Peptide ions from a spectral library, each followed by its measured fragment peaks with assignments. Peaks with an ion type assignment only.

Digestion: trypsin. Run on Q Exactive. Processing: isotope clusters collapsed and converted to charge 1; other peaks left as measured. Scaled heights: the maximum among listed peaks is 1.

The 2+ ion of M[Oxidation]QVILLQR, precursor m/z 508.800
642.425=1.000 [y(5)]
741.495=0.638 [y(6)]
529.343=0.507 [y(4)]
175.118=0.452 [y(1)]
276.100=0.363 [b(2)]
375.167=0.253 [b(3)]
416.260=0.235 [y(3)]
101.071=0.232 [Imm-Q]
852.522=0.159 [y(7)-17]
869.554=0.151 [y(7)]
311.170=0.137 [b(3)-64]
212.103=0.122 [b(2)-64]
259.073=0.111 [b(2)-17]
303.178=0.077 [y(2)]
P(correct): 0.99

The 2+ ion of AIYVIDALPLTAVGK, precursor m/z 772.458
136.075=1.000 [Imm-Y]
157.133=0.697 [a(2)]
185.128=0.621 [b(2)]
348.190=0.455 [b(3)]
685.420=0.314 [y(7)]
235.143=0.223 [int(YV-28)]
129.102=0.180 [y(1)-18]
1097.645=0.147 [y(11)]
984.563=0.146 [y(10)]
263.139=0.129 [int(YV)]
447.258=0.124 [b(4)]
383.227=0.117 [int(PLTA)]
147.112=0.097 [y(1)]
798.500=0.096 [y(8)]
204.135=0.086 [y(2)]
171.112=0.085 [int(AV)]
211.143=0.082 [int(LP)]
675.362=0.080 [b(6)]
300.155=0.069 [int(IDA)]
482.291=0.067 [int(PLTAV)]
130.086=0.066 [y(1)-17]
183.149=0.066 [int(LP-28)]
P(correct): 0.99

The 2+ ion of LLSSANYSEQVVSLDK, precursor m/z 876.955
199.180=1.000 [a(2)]
462.253=0.659 [y(4)]
227.174=0.556 [b(2)]
1004.516=0.417 [y(9)]
262.138=0.355 [y(2)]
561.321=0.323 [y(5)]
147.112=0.261 [y(1)]
1167.577=0.229 [y(10)]
129.102=0.205 [y(1)-18]
136.075=0.175 [Imm-Y]
201.122=0.175 [int(LS)]
1281.610=0.170 [y(11)]
173.127=0.160 [int(LS-28)]
314.206=0.126 [b(3)]
917.479=0.120 [y(8)]
186.087=0.119 [int(AN)]
375.225=0.118 [y(3)]
157.060=0.105 [int(SS-18)]
660.382=0.098 [y(6)]
130.086=0.092 [y(1)-17]
788.438=0.091 [y(7)]
345.140=0.090 [int(SEQ)]
296.196=0.078 [b(3)-18]
278.112=0.078 [int(NY)]
175.071=0.076 [int(SS)]
101.071=0.069 [Imm-Q]
159.076=0.065 [int(SA)]
P(correct): 0.99

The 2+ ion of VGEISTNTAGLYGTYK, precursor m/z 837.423
286.138=1.000 [b(3)]
157.096=0.567 [b(2)]
187.071=0.285 [int(GE)]
631.303=0.283 [y(5)]
102.055=0.256 [Imm-E]
801.407=0.251 [y(7)]
468.242=0.247 [y(4)]
1275.619=0.205 [y(12)]
872.448=0.159 [y(8)]
973.500=0.145 [y(9)]
136.075=0.139 [Imm-Y]
300.153=0.137 [int(GEI)]
129.102=0.129 [a(2)]
258.144=0.120 [a(3)]
371.227=0.101 [a(4)]
215.138=0.099 [int(EI-28)]
147.112=0.095 [y(1)]
1087.534=0.094 [y(10)]
310.175=0.090 [y(2)]
243.133=0.089 [int(EI)]
1188.570=0.068 [y(11)]
450.232=0.060 [y(4)-18]
201.122=0.053 [int(IS)]
216.097=0.049 [int(TN)]
130.086=0.046 [y(1)-17]
411.223=0.043 [y(3)]
225.121=0.040 [int(EI-18)]
399.223=0.034 [b(4)]
292.164=0.031 [y(2)-18]
P(correct): 0.99

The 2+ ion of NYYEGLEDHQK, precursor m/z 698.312
250.118=1.000 [a(2)]
136.075=0.966 [Imm-Y]
826.405=0.245 [y(7)]
278.113=0.212 [b(2)]
1118.506=0.212 [y(9)]
441.176=0.179 [b(3)]
412.228=0.154 [y(3)]
955.441=0.144 [y(8)]
258.144=0.111 [y(2)-17]
110.071=0.094 [Imm-H]
937.430=0.081 [y(8)-18]
527.256=0.078 [y(4)]
266.124=0.076 [int(HQ)]
656.296=0.072 [y(5)]
265.118=0.065 [int(YE-28)]
293.112=0.061 [int(YE)]
275.171=0.060 [y(2)]
253.092=0.048 [int(DH)]
129.102=0.038 [y(1)-18]
257.159=0.038 [y(2)-18]
350.133=0.037 [int(YEG)]
130.086=0.037 [y(1)-17]
147.113=0.032 [y(1)]
P(correct): 0.99